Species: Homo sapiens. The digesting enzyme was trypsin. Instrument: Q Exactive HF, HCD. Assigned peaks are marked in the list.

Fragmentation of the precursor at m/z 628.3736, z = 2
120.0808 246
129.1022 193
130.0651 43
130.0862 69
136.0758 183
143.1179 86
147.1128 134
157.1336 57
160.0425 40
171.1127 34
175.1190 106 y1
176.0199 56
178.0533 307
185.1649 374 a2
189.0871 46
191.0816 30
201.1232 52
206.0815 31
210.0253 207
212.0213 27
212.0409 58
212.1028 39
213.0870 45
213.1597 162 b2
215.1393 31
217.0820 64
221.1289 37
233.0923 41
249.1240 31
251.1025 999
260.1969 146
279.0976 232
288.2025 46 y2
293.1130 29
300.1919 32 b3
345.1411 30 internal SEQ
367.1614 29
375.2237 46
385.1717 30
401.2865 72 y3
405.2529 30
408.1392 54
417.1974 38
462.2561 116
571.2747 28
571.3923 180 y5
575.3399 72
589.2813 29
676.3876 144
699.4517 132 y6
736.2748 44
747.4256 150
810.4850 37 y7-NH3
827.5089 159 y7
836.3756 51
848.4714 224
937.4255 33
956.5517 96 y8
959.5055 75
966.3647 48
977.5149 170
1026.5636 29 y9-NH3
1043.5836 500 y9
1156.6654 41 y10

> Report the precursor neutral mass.
1254.733 Da. Working: subtract the proton mass 1.00728 from the m/z, then multiply by 2.

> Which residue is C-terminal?
Arginine [R].

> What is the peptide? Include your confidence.
- VLSEQQGLLLR: 0.99

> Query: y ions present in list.
y1, y2, y3, y5, y6, y7, y8, y9 and y10.